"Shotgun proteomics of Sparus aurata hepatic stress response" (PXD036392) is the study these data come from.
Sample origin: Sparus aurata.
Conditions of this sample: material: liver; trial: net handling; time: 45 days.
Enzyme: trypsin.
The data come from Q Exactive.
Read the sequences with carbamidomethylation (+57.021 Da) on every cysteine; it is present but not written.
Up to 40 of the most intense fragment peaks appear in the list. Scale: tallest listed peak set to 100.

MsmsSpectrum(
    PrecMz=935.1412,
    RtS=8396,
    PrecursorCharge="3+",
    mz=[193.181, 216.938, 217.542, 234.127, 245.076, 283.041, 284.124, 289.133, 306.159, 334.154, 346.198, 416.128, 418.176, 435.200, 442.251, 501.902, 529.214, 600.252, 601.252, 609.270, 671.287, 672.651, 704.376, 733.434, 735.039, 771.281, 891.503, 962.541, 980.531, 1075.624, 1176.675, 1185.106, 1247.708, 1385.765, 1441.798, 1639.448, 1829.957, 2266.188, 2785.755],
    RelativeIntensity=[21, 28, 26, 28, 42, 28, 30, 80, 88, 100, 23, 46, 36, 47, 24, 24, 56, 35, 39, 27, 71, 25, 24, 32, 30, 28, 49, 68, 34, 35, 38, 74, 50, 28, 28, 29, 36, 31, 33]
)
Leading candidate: WFTPTNEVNLCGHATLASAAVLFQR (0.90)
PTMs: only the fixed ones | Molecular formula: C126H191N35O36S | Calculated monoisotopic mass: 2802.3912 Da | Mass error: +3.8 ppm | Bond coverage: 9 of 24 | From protein: Phenazine biosynthesis like protein domain containing (PBLD, A0A671YQH4) | Observed mass: 2802.402 Da | Order not shown by the fragments: W1-F2, P4-C11, G12-H13, S18-A19, A20-R25
Peaks accounted for:
m/z 306.159: a2
m/z 334.154: b2
m/z 435.200: b3
m/z 733.434: y6
m/z 891.503: y8
m/z 962.541: y9
m/z 1075.624: y10
m/z 1176.675: y11
m/z 1185.106: y22++
m/z 1247.708: y12
m/z 1441.798: y14